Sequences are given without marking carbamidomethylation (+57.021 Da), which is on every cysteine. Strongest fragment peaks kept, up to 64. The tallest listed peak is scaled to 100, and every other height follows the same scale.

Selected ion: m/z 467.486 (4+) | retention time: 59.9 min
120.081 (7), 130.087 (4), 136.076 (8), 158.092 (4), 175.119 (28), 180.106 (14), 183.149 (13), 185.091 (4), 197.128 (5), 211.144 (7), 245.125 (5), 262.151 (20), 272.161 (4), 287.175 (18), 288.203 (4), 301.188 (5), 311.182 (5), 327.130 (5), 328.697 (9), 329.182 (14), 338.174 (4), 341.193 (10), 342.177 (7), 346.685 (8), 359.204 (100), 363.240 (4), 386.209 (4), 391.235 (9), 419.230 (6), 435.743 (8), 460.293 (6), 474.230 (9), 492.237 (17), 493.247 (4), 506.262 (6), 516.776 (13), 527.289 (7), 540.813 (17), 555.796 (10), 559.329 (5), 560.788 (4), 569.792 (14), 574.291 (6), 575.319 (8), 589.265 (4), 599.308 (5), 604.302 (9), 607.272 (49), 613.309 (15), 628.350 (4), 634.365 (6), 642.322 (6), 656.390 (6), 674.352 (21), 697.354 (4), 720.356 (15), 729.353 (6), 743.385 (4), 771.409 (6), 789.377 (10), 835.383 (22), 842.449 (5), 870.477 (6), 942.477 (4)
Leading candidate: DGK(me2)YDLDFK(me2)SPADPSR
Reliability: good
Formula: C83H127N21O28
Theoretical neutral mass: 1865.9159 Da
Backbone bonds with an ion: 10 of 15
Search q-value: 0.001
Protein match: Gamma-enolase (Eno2, P17183)
Position in protein: 254-269
Organism: Mus musculus
Precursor neutral mass: 1865.915 Da
Ion assignments:
  175.119 y1 +R
  262.151 y2 +S
  359.204 y3 +P
  180.106 y3++
  474.230 y4 +D
  642.322 y6 +PA
  729.353 y7 +S
  516.776 y9++ +FK(me2)
  574.291 y10++ +D
  329.182 b3 +DGK(me2)
  607.272 b5 +YD
  720.356 b6 +L
  835.383 b7 +D
  569.792 b9++ +FK(me2)
  613.309 b10++ +S
  697.354 b12++ +PA
  158.092 y1-NH3
  245.125 y2-NH3
  341.193 y3-H2O
  342.177 y3-NH3
  589.265 b5-H2O
  560.788 b9-H2O++
  604.302 b10-H2O++
  301.188 a3
  185.091 int SP
  391.235 int FK(me2)S
  419.230 int DFK(me2)
  506.262 int DFK(me2)S
  120.081 immonium F
  136.076 immonium Y

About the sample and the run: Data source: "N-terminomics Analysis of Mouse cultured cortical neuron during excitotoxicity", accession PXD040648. The sample was sourced from Mus musculus. Sample conditions: strain: C57BL/6; material: primary cortical neurons (embryonic, 7 days in vitro); medium: neurobasal medium with B27; extract: N-terminal peptide enrichment (TAILS); fraction: fraction 2. The digestion used trypsin. Acquisition details: instrument LTQ Orbitrap, fragmentation HCD.